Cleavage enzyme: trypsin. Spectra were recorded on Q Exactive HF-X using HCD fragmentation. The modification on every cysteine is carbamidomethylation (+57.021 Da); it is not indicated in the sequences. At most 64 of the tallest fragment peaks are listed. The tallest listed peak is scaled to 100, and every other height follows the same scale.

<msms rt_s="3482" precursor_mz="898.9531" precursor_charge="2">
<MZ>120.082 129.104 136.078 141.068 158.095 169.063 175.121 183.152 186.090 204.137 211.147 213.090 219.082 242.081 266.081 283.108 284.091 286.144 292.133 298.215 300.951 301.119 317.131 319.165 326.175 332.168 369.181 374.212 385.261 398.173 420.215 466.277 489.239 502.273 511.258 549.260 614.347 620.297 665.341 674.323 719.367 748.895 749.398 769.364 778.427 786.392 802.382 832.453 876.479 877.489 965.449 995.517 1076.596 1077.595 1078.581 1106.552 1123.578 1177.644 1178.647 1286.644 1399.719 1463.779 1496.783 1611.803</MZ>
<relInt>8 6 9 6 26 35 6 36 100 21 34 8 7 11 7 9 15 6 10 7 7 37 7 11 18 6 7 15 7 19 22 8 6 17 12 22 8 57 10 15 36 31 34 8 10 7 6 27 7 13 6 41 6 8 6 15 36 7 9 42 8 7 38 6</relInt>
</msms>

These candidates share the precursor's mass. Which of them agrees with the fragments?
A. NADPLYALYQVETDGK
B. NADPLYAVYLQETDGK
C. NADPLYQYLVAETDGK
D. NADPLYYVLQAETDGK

Answer: C, NADPLYQYLVAETDGK.

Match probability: 99%
Matched peaks: 204.137 -> y2 +GK, 319.165 -> y3 +D, 420.215 -> y4 +T, 549.260 -> y5 +E, 620.297 -> y6 +A, 719.367 -> y7 +V, 832.453 -> y8 +L, 995.517 -> y9 +Y, 1123.578 -> y10 +Q, 1286.644 -> y11 +Y, 1399.719 -> y12 +L, 1496.783 -> y13 +P, 748.895 -> y13++, 1611.803 -> y14 +D, 186.090 -> b2 +NA, 301.119 -> b3 +D, 398.173 -> b4 +P, 511.258 -> b5 +L, 674.323 -> b6 +Y, 802.382 -> b7 +Q, 965.449 -> b8 +Y, 129.104 -> y1-H2O, 1106.552 -> y10-NH3, 169.063 -> b2-NH3, 283.108 -> b3-H2O, 284.091 -> b3-NH3, 158.095 -> a2, 183.152 -> PL-CO internal, 211.147 -> PL internal, 213.090 -> DP internal, 292.133 -> YQ internal, 326.175 -> DPL internal, 374.212 -> PLY internal, 489.239 -> DPLY internal, 502.273 -> PLYQ internal, 665.341 -> PLYQY internal, 778.427 -> PLYQYL internal, 136.078 -> Imm-Y, 749.398 -> y13++ M+1